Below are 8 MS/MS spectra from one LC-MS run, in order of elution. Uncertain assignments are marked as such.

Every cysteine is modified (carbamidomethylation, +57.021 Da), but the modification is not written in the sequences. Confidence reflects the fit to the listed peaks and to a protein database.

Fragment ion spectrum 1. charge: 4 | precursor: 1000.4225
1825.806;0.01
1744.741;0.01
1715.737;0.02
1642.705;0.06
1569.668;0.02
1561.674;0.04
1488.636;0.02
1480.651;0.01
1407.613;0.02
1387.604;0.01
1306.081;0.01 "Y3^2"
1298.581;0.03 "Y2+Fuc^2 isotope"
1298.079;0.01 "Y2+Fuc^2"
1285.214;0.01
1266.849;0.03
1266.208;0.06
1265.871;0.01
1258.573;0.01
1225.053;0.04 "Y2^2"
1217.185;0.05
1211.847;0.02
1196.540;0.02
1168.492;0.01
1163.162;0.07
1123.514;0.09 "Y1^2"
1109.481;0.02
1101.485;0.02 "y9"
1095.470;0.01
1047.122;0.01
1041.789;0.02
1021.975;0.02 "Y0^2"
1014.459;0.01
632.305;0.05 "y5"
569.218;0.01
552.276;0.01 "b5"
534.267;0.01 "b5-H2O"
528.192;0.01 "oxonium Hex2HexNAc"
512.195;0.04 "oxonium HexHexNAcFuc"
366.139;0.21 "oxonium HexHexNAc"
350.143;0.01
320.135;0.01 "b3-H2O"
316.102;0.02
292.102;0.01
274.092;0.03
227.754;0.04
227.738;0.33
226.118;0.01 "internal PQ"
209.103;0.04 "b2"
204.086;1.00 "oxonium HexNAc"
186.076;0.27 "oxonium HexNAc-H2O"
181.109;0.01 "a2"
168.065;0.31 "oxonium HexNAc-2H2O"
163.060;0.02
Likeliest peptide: HAETIYNISMNHPQEMK plus an N-glycan near 1956 Da; its composition is open [0.90]

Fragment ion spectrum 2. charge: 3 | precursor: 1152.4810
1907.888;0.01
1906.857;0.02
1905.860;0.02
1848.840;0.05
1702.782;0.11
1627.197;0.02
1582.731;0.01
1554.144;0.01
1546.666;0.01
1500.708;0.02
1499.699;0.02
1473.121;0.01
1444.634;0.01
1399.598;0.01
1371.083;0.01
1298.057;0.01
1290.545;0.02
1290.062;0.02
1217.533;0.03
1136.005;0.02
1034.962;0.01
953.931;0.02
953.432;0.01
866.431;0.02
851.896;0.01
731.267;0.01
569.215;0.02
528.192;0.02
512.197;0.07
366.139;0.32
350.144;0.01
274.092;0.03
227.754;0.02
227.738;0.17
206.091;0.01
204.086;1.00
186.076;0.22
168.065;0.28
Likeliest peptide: no confident match

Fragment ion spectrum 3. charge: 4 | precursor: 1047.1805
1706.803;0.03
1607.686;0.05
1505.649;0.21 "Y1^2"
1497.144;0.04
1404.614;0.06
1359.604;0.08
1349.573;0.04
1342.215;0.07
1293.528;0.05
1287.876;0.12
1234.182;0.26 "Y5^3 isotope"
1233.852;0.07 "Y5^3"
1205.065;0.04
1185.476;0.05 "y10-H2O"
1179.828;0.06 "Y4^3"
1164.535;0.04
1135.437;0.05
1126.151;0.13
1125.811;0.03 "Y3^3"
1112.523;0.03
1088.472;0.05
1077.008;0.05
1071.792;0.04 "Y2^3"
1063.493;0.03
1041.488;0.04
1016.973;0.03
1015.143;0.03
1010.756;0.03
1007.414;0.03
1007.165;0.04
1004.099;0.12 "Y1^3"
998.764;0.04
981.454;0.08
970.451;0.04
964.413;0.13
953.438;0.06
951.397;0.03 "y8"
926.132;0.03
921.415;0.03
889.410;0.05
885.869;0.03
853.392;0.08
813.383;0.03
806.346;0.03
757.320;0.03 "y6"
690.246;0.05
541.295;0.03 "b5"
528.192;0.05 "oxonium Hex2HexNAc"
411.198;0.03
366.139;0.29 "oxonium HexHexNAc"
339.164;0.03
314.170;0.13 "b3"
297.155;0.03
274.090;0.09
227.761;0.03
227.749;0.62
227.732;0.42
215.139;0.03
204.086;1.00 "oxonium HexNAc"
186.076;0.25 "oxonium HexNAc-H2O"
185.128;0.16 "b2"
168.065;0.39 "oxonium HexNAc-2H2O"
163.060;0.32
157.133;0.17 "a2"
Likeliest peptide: ALEINTVTCQLNCSDHGHCDSFTK with an N-glycan of about 1378 Da, composition not settled [0.90]

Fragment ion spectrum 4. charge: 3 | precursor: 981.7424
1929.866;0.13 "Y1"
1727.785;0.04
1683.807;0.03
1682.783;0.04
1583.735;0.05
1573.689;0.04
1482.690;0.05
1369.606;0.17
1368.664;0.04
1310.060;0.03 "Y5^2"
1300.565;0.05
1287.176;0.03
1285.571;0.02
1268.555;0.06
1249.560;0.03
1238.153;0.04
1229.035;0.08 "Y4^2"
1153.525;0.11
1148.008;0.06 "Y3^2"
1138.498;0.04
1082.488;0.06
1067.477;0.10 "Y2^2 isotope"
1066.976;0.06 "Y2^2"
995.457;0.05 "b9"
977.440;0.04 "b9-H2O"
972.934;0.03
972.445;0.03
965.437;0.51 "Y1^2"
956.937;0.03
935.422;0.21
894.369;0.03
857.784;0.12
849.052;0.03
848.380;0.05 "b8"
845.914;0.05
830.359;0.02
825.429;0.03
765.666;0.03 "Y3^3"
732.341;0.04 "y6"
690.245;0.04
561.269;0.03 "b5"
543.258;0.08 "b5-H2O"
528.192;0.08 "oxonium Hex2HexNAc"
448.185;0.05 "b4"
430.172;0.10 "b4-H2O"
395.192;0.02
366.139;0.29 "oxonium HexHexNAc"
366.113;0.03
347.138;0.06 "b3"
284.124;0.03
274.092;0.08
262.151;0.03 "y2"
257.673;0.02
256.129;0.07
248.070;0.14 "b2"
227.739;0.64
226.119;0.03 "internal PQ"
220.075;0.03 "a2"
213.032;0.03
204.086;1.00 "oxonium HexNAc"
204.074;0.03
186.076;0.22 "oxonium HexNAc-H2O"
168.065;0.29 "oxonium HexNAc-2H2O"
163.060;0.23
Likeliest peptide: SCVTITDAFPQN(HexNAc2Hex5)MSR [0.90]
Theoretical neutral mass: 2942.2043 Da
Order not fixed by the main ion series: S1-C2, T6-A8, P10-M13, S14-R15

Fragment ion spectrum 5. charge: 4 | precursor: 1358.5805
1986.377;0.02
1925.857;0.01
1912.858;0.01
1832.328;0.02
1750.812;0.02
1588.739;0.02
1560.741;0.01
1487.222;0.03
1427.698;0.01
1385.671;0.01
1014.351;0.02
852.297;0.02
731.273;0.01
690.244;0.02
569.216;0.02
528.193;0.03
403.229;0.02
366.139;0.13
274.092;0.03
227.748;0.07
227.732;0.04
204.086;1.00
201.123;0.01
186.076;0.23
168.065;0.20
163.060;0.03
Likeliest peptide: not identified

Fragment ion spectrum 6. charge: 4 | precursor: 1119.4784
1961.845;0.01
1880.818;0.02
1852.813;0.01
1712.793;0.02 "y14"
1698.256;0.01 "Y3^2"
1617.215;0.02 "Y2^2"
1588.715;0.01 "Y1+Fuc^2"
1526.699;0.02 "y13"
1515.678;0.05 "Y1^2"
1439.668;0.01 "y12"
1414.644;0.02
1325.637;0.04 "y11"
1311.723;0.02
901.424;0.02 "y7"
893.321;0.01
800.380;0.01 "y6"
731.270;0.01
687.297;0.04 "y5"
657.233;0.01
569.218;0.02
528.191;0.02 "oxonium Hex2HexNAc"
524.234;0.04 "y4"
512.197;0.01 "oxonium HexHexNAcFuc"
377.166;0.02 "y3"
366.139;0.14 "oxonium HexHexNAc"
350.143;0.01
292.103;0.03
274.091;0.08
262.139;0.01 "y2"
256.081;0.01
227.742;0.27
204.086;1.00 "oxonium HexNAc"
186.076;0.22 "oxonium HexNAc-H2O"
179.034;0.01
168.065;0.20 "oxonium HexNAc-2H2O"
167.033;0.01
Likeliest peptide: VDQNDNTSLQWSNPAQQTLYFDDK plus an N-glycan near 1648 Da; its composition is open [0.90]

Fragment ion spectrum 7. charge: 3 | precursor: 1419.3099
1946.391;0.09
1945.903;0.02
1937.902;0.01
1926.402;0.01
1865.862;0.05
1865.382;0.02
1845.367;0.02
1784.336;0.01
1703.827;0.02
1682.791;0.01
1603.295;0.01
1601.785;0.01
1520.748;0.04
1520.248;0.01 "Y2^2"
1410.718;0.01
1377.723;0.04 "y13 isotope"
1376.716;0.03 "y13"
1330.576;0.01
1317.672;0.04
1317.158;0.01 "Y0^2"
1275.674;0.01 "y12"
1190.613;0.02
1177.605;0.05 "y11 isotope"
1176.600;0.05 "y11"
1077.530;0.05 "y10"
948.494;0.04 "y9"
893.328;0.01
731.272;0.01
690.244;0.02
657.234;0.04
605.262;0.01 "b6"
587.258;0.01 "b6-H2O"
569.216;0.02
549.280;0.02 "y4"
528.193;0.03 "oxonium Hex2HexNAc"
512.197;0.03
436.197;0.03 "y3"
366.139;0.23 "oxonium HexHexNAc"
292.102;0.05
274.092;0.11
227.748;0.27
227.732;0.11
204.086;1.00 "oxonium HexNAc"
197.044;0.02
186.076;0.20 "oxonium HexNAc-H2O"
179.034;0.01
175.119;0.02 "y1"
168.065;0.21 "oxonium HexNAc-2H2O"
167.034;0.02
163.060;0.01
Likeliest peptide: GSQGQFPLTQNVTVVEGGTAILTCR carrying about 1623 Da of N-glycan of unsettled composition [0.90]

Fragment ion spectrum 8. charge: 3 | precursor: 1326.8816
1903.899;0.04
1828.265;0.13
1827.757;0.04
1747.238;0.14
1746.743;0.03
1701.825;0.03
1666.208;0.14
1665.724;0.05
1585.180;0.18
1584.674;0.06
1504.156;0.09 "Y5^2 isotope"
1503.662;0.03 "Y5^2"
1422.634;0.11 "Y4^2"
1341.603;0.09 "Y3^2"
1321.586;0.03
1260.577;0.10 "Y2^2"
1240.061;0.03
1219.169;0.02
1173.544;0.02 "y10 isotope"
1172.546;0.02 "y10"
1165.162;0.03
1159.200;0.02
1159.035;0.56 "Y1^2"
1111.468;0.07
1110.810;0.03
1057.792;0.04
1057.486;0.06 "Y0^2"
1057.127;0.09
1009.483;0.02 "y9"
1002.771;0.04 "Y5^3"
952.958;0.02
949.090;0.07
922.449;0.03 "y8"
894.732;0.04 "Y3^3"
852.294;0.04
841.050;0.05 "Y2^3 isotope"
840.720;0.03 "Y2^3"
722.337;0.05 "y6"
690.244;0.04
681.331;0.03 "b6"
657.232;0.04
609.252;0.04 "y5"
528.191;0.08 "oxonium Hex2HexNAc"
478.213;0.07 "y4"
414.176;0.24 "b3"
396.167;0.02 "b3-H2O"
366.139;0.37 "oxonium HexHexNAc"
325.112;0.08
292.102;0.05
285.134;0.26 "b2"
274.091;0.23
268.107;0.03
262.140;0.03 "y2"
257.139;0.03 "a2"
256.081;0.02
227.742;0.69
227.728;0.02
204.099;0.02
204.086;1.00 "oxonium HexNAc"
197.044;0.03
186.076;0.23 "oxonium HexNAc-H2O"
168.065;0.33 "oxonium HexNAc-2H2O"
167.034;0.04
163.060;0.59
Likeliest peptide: FHEPGIFNYSSLLMSEDK, glycosylated (about 1865 Da of glycan, composition uncertain) [0.90]

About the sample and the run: The peptides result from digestion with trypsin. Fragmentation: HCD.